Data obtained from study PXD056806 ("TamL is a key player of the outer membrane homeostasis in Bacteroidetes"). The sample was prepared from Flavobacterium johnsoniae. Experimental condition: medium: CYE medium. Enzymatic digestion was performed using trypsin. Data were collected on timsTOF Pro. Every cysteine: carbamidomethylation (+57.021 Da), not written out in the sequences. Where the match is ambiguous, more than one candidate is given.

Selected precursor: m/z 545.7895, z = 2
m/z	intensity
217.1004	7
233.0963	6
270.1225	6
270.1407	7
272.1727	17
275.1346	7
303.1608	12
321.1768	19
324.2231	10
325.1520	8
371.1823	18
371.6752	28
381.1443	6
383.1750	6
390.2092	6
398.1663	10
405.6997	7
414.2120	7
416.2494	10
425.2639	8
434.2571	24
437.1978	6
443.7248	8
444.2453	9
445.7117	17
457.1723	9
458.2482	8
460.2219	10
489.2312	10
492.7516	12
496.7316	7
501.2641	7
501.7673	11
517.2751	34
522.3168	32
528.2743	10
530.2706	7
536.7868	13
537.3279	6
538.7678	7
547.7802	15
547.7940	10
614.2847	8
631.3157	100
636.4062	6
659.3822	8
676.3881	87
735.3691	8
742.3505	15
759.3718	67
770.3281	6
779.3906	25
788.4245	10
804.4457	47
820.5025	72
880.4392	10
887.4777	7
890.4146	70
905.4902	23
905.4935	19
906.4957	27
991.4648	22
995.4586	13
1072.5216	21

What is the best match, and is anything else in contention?
ANTQEILSSK
Confidence: firm, 99%

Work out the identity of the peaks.
y3 +SSK = 321.1768, y4 +L = 434.2571, y6 +EI = 676.3881, y7 +Q = 804.4457, y8 +T = 905.4935, y4-H2O = 416.2494, y8-H2O = 887.4777, y8-H2O^2+ = 444.2453, y9-H2O^2+ = 501.2641, b4-NH3 = 398.1663, precursor-H2O^2+ = 536.7868
Probably co-isolated: VTMQNLNDR/2 at m/z 545.77, with b4 = 460.2219, y4 = 517.2751, y5 = 631.3157, y6 = 759.3718, y7 = 890.4146, y8 = 991.4648